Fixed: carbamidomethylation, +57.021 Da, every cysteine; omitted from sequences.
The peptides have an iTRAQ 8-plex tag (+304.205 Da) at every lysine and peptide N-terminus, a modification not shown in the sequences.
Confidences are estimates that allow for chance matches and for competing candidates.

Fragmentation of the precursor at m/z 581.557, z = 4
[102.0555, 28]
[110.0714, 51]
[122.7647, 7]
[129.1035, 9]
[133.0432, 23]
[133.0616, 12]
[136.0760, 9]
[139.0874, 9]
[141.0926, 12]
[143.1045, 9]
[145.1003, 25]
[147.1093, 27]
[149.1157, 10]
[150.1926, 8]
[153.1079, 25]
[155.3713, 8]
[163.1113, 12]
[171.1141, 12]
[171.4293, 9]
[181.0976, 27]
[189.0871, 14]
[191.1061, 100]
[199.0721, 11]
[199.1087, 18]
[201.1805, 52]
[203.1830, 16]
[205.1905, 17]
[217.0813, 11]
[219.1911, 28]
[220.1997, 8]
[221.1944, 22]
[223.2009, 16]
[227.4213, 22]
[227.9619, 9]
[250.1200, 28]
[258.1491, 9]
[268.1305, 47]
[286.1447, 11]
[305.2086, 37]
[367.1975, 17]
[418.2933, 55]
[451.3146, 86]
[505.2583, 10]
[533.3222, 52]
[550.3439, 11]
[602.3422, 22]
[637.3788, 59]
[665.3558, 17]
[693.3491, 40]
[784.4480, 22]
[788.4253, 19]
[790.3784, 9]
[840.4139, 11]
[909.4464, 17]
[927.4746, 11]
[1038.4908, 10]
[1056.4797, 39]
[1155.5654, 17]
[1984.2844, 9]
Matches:
1. IDCFSEVPTSVFGEK | 0.99
Chemical formula: C90[13C]14H163N23[15N]2O32S | Monoisotopic mass: 2322.2027 Da | Intensity explained: 38% | Cleavages seen: 9 of 14 | Protein: Nucleolar protein 56 (NOP56, A0A452FTT6) | Observed mass: 2322.199 Da | Residues whose order the peaks leave open: S5-E6, P8-V11, G13-E14
Ion assignments:
451.3146  y1
637.3788  y3
784.4480  y4
418.2933  b1
533.3222  b2
693.3491  b3
840.4139  b4
1056.4797  b6
1155.5654  b7
909.4464  b5-18
1038.4908  b6-18
665.3558  a3
102.0555  imm(E)
133.0432  imm(C(cam))
305.2086  whole tag

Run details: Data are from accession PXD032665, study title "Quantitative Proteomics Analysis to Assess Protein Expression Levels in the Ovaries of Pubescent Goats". The sample originates from Capra hircus. Experimental condition: strain: Anhui white goat; material: ovary; itraq mix: prepubertal and pubertal ovaries. Digestion of the proteins employed trypsin. MS used: Q Exactive HF.